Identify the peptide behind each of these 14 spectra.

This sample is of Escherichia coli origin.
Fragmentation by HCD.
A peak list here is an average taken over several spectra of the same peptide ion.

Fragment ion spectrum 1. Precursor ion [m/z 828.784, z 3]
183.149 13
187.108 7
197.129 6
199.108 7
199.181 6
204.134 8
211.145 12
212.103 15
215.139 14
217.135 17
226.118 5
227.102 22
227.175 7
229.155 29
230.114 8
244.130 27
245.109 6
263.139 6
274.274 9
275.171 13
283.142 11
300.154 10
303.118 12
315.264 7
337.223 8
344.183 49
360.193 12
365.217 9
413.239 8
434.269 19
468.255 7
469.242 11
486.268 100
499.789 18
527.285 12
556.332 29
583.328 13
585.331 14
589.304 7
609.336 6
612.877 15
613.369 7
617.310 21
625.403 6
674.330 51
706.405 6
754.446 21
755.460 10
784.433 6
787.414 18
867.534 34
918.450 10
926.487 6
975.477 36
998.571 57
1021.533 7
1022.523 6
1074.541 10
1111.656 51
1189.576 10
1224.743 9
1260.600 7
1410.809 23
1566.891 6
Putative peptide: RELLLELMLLADVGMLGMPNAGK (firm, 99%)
Organism: Escherichia coli
Peak assignments: 187.11 [y(2)-NH3], 199.18 [int(LL-CO)], 204.13 [y(2)], 212.10 [int(PN)], 227.18 [int(LL)], 275.17 [y(3)], 283.14 [int(PNA)], 300.15 [int(LAD)], 413.24 [int(LLAD)], 434.27 [b(7)^2], 469.24 [y(5)-NH3], 486.27 [y(5)], 499.79 [b(8)^2], 556.33 [b(9)^2], 612.88 [b(10)^2], 613.37 [b(10)^2 isotope], 617.31 [y(6)], 625.40 [b(5)], 674.33 [y(7)], 754.45 [b(6)], 755.46 [b(6) isotope], 787.41 [y(8)], 867.53 [b(7)], 918.45 [y(9)], 975.48 [y(10)], 998.57 [b(8)], 1074.54 [y(11)], 1111.66 [b(9)], 1189.58 [y(12)], 1224.74 [b(10)], 1260.60 [y(13)], 1410.81 [b(12)], 1566.89 [b(14)]

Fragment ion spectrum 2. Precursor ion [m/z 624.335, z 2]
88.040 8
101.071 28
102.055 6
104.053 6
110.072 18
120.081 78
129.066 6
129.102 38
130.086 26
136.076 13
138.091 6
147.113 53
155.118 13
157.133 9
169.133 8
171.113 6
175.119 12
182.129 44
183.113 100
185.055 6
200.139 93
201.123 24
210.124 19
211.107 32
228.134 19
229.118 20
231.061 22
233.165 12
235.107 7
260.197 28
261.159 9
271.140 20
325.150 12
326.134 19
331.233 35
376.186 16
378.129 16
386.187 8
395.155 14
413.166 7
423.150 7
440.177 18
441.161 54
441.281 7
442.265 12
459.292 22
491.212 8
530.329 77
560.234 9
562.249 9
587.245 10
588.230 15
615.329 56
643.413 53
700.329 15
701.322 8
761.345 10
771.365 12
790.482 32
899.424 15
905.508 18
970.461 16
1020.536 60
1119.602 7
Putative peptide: QVDDFLAQALK (firm, 99%)
Organism: Escherichia coli
Peak assignments: 88.04 [imm(D)], 101.07 [a(1)], 120.08 [imm(F)], 129.10 [y(1)-H2O], 130.09 [y(1)-NH3], 147.11 [y(1)], 200.14 [a(2)], 210.12 [b(2)-H2O], 211.11 [b(2)-NH3], 228.13 [b(2)], 231.06 [int(DD)], 233.17 [int(FL-CO)], 260.20 [y(2)], 261.16 [int(FL)], 271.14 [int(AQA)], 325.15 [b(3)-H2O], 326.13 [b(3)-NH3], 331.23 [y(3)], 376.19 [int(DFL)], 378.13 [int(DDF)], 440.18 [b(4)-H2O], 441.16 [b(4)-NH3], 441.28 [y(4)-H2O], 442.27 [y(4)-NH3], 459.29 [y(4)], 491.21 [int(DDFL)], 530.33 [y(5)], 587.25 [b(5)-H2O], 588.23 [b(5)-NH3], 615.33 [precursor-H2O^2], 643.41 [y(6)], 700.33 [b(6)-H2O], 701.32 [b(6)-H2O isotope], 771.37 [b(7)-H2O], 790.48 [y(7)], 899.42 [b(8)-H2O], 905.51 [y(8)], 970.46 [b(9)-H2O], 1020.54 [y(9)], 1119.60 [y(10)]

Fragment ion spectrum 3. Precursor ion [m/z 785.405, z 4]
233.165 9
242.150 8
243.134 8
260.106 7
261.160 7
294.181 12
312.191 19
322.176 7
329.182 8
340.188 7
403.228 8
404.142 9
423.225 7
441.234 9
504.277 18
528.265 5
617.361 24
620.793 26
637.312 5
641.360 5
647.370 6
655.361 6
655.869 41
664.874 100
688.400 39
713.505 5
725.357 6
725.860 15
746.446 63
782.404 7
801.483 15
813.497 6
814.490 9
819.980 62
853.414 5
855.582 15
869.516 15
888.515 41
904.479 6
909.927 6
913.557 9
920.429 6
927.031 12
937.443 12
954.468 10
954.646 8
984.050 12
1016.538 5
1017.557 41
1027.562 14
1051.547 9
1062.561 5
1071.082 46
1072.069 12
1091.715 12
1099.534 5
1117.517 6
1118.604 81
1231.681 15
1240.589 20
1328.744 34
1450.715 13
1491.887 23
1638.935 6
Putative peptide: PNDDVNKSQSSNDVFPTAMHVAALLALRK (good, 90%)
Organism: Escherichia coli
Peak assignments: 242.15 [int(VAA)], 404.14 [int(SSND)], 637.31 [int(PTAMHV)], 713.51 [y(6)], 746.45 [y(14)^2], 819.98 [y(15)^2], 855.58 [y(8)], 869.52 [y(16)^2], 927.03 [y(17)^2], 954.65 [y(9)], 984.05 [y(18)^2], 1027.56 [y(19)^2], 1062.56 [y(20)-NH3^2], 1071.08 [y(20)^2], 1091.72 [y(10)], 1491.89 [y(14)]

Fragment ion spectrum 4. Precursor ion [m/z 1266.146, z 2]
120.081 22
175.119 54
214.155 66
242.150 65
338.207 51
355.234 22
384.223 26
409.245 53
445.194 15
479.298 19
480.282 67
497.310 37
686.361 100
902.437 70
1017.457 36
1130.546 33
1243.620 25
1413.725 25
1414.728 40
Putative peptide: QILAAIFDMDGLLIDSEPLWDR (good, 90%)
Organism: Escherichia coli
Peak assignments: 120.08 [imm(F)], 175.12 [y(1)], 214.16 [a(2)], 242.15 [b(2)], 338.21 [b(3)-NH3], 355.23 [b(3)], 409.25 [b(4)-NH3], 445.19 [int(IDSE)], 479.30 [b(5)-H2O], 480.28 [b(5)-NH3], 497.31 [b(5)], 686.36 [y(5)], 902.44 [y(7)], 1017.46 [y(8)], 1130.55 [y(9)], 1243.62 [y(10)], 1413.73 [y(12)], 1414.73 [y(12) isotope]

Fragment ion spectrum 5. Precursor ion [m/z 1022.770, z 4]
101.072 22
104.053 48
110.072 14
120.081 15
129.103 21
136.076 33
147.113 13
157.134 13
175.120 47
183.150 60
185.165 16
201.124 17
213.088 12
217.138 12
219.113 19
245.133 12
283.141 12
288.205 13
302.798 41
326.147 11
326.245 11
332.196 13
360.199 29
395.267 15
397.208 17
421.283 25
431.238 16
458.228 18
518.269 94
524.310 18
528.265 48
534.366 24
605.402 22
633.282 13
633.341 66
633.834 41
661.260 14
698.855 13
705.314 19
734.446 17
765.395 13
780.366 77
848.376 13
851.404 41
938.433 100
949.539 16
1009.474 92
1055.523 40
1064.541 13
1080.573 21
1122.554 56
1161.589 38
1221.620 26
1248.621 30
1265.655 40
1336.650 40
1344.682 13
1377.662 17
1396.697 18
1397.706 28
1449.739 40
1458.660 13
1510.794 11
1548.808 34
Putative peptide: PIPLIAETGGMN(deam)AMIVDSSALTEQVVIDVLASAFDSAGQR (good, 95%)
Peak assignments: 101.07 [imm(Q)], 104.05 [imm(M)], 120.08 [imm(F)], 175.12 [y(1)], 183.15 [a(2)], 217.14 [int(MI-CO)], 219.11 [int(AF)], 245.13 [int(MI)], 360.20 [y(3)], 395.27 [int(PLIA)], 421.28 [b(4)], 431.24 [y(4)], 458.23 [int(TEQV)], 518.27 [y(5)], 524.31 [int(PLIAE)], 534.37 [b(5)], 605.40 [b(6)], 734.45 [b(7)], 780.37 [y(7)], 851.40 [y(8)], 938.43 [y(9)], 949.54 [b(10)], 1009.47 [y(10)], 1080.57 [b(11)], 1122.55 [y(11)], 1221.62 [y(12)], 1248.62 [b(13)-H2O], 1336.65 [y(13)], 1449.74 [y(14)], 1548.81 [y(15)]

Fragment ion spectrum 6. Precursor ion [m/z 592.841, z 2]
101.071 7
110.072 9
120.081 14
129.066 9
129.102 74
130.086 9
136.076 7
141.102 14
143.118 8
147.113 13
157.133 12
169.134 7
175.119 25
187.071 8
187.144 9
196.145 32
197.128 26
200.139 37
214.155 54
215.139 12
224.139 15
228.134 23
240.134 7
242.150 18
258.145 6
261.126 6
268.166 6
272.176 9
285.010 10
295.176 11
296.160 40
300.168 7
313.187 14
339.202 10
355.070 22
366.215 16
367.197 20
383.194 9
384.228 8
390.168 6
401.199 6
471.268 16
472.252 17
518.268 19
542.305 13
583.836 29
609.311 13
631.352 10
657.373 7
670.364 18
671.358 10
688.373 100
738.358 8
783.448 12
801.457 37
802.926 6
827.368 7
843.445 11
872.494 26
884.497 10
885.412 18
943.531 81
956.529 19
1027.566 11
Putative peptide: QIAAIGITNQR (firm, 99%)
Organism: Escherichia coli
Peak assignments: 101.07 [a(1)], 175.12 [y(1)], 187.14 [int(IT-CO)], 197.13 [int(IT-H2O)], 214.16 [a(2)], 215.14 [int(IT)], 224.14 [b(2)-H2O], 242.15 [b(2)], 295.18 [b(3)-H2O], 296.16 [b(3)-NH3], 313.19 [b(3)], 366.22 [b(4)-H2O], 367.20 [b(4)-NH3], 384.23 [b(4)], 518.27 [y(4)], 583.84 [precursor-H2O^2], 631.35 [y(5)], 670.36 [y(6)-H2O], 671.36 [y(6)-H2O isotope], 688.37 [y(6)], 783.45 [y(7)-H2O], 801.46 [y(7)], 872.49 [y(8)], 943.53 [y(9)]

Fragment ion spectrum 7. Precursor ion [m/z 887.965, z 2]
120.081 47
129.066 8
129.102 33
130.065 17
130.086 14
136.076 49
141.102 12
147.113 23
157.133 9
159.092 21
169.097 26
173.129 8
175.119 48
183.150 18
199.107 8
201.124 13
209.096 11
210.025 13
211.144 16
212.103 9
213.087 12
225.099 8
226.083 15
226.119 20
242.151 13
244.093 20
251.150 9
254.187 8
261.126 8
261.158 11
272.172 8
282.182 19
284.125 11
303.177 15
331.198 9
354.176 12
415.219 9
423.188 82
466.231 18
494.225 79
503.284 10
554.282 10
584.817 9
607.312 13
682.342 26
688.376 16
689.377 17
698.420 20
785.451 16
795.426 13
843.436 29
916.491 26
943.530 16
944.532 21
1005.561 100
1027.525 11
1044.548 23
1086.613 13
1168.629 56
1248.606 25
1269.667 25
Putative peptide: Q(pyro)VDPAIYPLIGAHGQGR (firm, 98%)
Peak assignments: 136.08 [imm(Y)], 175.12 [y(1)], 242.15 [int(IGA)], 282.18 [int(PAI)], 284.13 [int(DPA)], 423.19 [b(4)], 466.23 [a(5)], 494.23 [b(5)], 503.28 [y(10)^2], 554.28 [y(5)], 584.82 [y(11)^2], 607.31 [b(6)], 682.34 [y(7)], 795.43 [y(8)], 1005.56 [y(10)], 1168.63 [y(11)]

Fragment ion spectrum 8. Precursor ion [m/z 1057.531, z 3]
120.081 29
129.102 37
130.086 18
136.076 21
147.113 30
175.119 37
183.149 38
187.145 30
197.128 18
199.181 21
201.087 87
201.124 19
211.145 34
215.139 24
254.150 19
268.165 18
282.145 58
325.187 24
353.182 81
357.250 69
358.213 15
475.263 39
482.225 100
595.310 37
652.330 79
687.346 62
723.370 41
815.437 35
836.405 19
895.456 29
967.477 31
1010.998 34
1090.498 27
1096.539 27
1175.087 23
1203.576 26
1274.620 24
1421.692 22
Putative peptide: Q(pyro)AVAEIGAVASGISGSGPTLFALC(cam)DKPDTAQR (firm, 99%)
Peak assignments: 120.08 [imm(F)], 175.12 [y(1)], 187.15 [int(TL-CO)], 197.13 [int(TL-H2O)], 201.09 [int(AE)], 201.12 [int(IS)], 215.14 [int(TL)], 254.15 [a(3)], 282.15 [b(3)], 325.19 [a(4)], 353.18 [b(4)], 475.26 [y(4)], 482.23 [b(5)], 595.31 [b(6)], 652.33 [b(7)], 687.35 [y(6)], 723.37 [b(8)], 815.44 [y(7)], 895.46 [y(16)^2], 967.48 [y(18)^2], 1011.00 [y(19)^2], 1090.50 [y(9)], 1175.09 [y(23)^2], 1203.58 [y(10)], 1274.62 [y(11)], 1421.69 [y(12)]

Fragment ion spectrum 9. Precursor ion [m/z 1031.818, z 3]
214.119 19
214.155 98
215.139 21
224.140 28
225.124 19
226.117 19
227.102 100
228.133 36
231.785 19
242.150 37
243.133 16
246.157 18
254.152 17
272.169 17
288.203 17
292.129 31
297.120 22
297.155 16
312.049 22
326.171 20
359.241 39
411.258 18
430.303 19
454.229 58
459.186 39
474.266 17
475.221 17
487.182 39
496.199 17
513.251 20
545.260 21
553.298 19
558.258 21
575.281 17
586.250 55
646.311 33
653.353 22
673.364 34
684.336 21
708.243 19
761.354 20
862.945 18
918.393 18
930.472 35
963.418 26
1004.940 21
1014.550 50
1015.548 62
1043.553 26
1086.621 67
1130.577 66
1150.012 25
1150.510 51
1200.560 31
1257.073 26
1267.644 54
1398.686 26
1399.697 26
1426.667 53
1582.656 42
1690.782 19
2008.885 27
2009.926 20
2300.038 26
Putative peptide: QIPELN(deam)VYQC(cam)GTYQMHSLQEAQDIAR (good, 85%)
Organism: Escherichia coli
Peak assignments: 214.16 [a(2)], 224.14 [b(2)-H2O], 225.12 [b(2)-NH3], 242.15 [b(2)], 246.16 [y(2)], 359.24 [y(3)], 474.27 [y(4)], 673.36 [y(6)], 930.47 [y(8)], 1043.55 [y(9)], 1130.58 [y(10)], 1150.01 [y(19)^2], 1150.51 [y(19)^2 isotope], 1257.07 [y(21)^2], 1267.64 [y(11)], 1398.69 [y(12)], 1399.70 [y(12) isotope], 1426.67 [y(24)^2]

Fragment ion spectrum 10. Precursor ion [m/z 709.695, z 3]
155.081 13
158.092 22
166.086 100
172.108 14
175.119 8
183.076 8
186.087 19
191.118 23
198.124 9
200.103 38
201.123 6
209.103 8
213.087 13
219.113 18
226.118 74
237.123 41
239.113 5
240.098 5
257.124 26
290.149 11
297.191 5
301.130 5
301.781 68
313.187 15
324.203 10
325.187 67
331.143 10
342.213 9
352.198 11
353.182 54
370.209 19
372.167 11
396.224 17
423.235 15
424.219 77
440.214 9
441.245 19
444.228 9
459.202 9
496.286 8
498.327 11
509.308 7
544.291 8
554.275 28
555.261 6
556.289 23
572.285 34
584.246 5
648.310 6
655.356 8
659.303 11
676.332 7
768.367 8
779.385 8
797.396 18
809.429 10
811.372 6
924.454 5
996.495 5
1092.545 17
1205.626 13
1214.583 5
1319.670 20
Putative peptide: QAGIAMPQVAIYHAPDINAF (good, 90%)
Organism: Escherichia coli
Peak assignments: 158.09 [int(NA-CO)], 166.09 [y(1)], 172.11 [a(2)], 183.08 [b(2)-NH3], 186.09 [int(NA)], 198.12 [int(PQ-CO)], 200.10 [b(2)], 209.10 [int(HA)], 213.09 [int(PD)], 219.11 [y(2)-H2O], 226.12 [int(PQ)], 237.12 [y(2)], 239.11 [b(3)-H2O], 240.10 [b(3)-NH3], 257.12 [b(3)], 301.13 [int(YH)], 313.19 [int(AGIA)], 325.19 [int(PQV)], 342.21 [a(4)], 352.20 [b(4)-H2O], 353.18 [b(4)-NH3], 370.21 [b(4)], 372.17 [int(YHA)], 396.22 [int(PQVA)], 423.24 [b(5)-H2O], 424.22 [b(5)-NH3], 440.21 [int(PDIN)], 441.25 [b(5)], 509.31 [int(PQVAI)], 544.29 [a(6)], 554.28 [b(6)-H2O], 555.26 [b(6)-NH3], 572.29 [b(6)], 659.30 [y(6)-NH3], 676.33 [y(6)], 779.39 [b(8)-H2O], 797.40 [b(8)], 1214.58 [y(11)-NH3]

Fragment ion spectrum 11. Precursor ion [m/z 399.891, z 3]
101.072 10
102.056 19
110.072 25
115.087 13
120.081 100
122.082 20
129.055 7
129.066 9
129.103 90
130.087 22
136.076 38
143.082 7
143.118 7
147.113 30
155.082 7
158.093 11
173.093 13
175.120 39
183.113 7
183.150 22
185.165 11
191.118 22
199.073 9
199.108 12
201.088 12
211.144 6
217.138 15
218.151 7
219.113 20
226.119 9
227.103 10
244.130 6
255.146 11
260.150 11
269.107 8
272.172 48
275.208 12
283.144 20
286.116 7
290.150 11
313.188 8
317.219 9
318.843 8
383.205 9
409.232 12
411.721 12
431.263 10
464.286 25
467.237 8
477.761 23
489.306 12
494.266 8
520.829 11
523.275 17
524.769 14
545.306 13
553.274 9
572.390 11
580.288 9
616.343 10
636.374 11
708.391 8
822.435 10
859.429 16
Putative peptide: PIKNEANNGLK (firm, 99%)
Organism: Escherichia coli
Peak assignments: 102.06 [imm(E)], 129.10 [y(1)-H2O], 130.09 [y(1)-NH3], 147.11 [y(1)], 183.15 [a(2)], 211.14 [b(2)], 317.22 [y(3)], 431.26 [y(4)], 494.27 [y(9)^2], 545.31 [y(5)], 616.34 [y(6)], 859.43 [y(8)]

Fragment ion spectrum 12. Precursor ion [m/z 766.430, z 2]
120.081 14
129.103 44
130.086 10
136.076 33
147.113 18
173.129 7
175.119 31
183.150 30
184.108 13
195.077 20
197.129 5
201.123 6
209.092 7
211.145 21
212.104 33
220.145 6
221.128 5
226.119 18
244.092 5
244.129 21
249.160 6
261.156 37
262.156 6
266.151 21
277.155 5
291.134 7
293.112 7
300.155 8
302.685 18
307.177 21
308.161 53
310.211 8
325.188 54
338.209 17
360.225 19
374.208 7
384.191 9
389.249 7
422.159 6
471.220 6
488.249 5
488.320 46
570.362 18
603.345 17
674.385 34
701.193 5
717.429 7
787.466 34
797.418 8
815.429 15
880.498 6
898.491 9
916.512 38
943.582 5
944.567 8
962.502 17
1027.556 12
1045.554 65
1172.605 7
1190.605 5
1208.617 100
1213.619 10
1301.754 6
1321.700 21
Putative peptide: Q(pyro)LLADKYFPIVNK (firm, 99%)
Peak assignments: 120.08 [imm(F)], 129.10 [y(1)-H2O], 130.09 [y(1)-NH3], 136.08 [imm(Y)], 147.11 [y(1)], 197.13 [a(2)], 244.13 [y(2)-NH3], 261.16 [y(2)], 262.16 [y(2) isotope], 300.16 [int(LAD)], 310.21 [a(3)], 338.21 [b(3)], 360.23 [y(3)], 570.36 [y(5)], 717.43 [y(6)], 797.42 [b(7)-H2O], 815.43 [b(7)], 880.50 [y(7)], 962.50 [b(8)]

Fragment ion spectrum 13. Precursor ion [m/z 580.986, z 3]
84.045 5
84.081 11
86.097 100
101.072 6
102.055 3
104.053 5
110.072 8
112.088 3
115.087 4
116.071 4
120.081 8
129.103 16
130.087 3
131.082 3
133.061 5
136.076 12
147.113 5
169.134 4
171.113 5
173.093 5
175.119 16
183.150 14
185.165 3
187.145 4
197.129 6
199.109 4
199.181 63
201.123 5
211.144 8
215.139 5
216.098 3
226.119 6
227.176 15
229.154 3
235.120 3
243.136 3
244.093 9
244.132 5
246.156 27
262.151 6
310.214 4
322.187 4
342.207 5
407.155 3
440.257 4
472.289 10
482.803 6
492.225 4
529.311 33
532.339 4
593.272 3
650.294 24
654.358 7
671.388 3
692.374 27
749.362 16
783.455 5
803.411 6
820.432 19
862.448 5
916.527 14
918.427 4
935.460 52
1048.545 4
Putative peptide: PTLRADKPLVGTGMER (firm, 99%)
Organism: Escherichia coli
Peak assignments: 84.05 [imm(E-H2O)], 84.08 [imm(K-NH3)], 86.10 [imm(L/I)], 102.06 [imm(E)], 104.05 [imm(M)], 112.09 [imm(R-NH3)], 171.11 [a(2)], 175.12 [y(1)], 199.11 [b(2)], 216.10 [int(GTG)], 310.21 [int(PLV)], 440.26 [b(8)^2], 492.23 [y(4)], 593.27 [y(5)], 650.29 [y(6)], 654.36 [b(6)], 749.36 [y(7)], 862.45 [y(8)]

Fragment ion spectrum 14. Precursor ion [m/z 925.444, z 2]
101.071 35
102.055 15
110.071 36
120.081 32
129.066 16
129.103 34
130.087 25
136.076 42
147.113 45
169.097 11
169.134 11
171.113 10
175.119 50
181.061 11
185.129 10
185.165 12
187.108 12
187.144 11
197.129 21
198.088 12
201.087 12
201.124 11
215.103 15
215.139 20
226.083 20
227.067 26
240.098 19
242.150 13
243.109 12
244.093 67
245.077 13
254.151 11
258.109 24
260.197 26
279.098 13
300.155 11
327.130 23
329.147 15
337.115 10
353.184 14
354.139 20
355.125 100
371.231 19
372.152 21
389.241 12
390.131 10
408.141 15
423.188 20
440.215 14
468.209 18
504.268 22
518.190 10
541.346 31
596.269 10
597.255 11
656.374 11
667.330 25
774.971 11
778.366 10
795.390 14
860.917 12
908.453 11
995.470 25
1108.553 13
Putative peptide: QN(deam)QLEQLAEQYDELK (firm, 99%)
Organism: Escherichia coli
Peak assignments: 101.07 [a(1)], 102.06 [imm(E)], 129.10 [y(1)-H2O], 130.09 [y(1)-NH3], 136.08 [imm(Y)], 147.11 [y(1)], 185.13 [int(LA)], 201.09 [int(AE)], 226.08 [b(2)-H2O], 227.07 [b(2)-NH3], 240.10 [int(EQ-H2O)], 242.15 [int(QL)], 244.09 [b(2)], 245.08 [int(DE)], 258.11 [int(EQ)], 260.20 [y(2)], 279.10 [int(YD)], 329.15 [int(AEQ)], 354.14 [b(3)-H2O], 355.13 [b(3)-NH3], 371.23 [y(3)-H2O], 372.15 [b(3)], 389.24 [y(3)], 390.13 [int(YDE-H2O)], 408.14 [int(YDE)], 468.21 [b(4)-NH3], 504.27 [y(4)], 596.27 [b(5)-H2O], 597.26 [b(5)-NH3], 667.33 [y(5)], 778.37 [y(6)-NH3], 795.39 [y(6)], 908.45 [b(8)-H2O], 995.47 [y(8)], 1108.55 [y(9)]